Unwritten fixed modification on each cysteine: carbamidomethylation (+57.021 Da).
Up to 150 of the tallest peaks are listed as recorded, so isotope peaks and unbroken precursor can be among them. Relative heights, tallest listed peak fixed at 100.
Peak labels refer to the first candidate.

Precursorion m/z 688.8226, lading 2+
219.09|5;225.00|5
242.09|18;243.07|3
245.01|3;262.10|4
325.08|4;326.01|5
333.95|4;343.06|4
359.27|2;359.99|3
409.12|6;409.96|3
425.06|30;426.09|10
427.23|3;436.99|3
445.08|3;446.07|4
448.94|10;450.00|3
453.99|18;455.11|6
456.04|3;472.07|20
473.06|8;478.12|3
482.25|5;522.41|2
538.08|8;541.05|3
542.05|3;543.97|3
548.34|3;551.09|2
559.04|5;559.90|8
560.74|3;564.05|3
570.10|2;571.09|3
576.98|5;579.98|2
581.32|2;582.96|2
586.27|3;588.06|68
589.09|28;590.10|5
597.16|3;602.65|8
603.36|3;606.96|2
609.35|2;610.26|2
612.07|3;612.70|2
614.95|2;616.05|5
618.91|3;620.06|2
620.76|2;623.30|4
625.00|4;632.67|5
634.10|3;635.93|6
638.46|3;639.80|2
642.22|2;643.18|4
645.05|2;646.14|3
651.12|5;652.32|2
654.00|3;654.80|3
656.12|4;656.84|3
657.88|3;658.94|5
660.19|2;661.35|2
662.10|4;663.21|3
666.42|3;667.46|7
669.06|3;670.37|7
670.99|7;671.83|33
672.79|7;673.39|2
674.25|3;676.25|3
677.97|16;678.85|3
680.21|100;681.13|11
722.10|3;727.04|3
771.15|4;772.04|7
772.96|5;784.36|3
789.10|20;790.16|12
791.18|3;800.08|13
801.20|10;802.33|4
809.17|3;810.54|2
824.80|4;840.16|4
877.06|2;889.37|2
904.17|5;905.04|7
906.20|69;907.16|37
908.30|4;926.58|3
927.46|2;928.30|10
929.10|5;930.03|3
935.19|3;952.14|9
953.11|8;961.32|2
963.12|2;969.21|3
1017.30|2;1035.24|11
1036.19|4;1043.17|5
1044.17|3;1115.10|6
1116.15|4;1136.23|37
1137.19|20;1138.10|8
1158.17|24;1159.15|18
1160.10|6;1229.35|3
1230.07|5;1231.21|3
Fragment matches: 425.06 y3 +YDK, 588.06 y4 +Y, 800.08 y6 +LV, 928.30 y7 +Q, 1158.17 y9 +DD, 1229.35 y10 +A, 333.95 b3 +FAD, 448.94 b4 +D, 576.98 b5 +Q, 789.10 b7 +LV, 952.14 b8 +Y, 559.04 b5-H2O, 559.90 b5-NH3, 771.15 b7-H2O, 426.09 y3 isotope, 450.00 b4 isotope, 560.74 b5-NH3 isotope, 589.09 y4 isotope, 790.16 b7 isotope, 929.10 y7 isotope, 1159.15 y9 isotope
ID: FADDQLVYYDK
Match confidence: confident
Other candidates: none close
Formula: C64H89N13O21
Calculated monoisotopic mass: 1375.6296 Da
Precursor mass error: +0.8 ppm
Matched intensity: 26%
Observed mass: 1375.631 Da
Residues whose order the peaks leave open: L6-V7, Y9-K11

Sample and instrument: Proteins were subjected to digestion with trypsin. MS/MS fragmentation: CID. Low-resolution MS/MS; allow 0.5 m/z on fragment masses.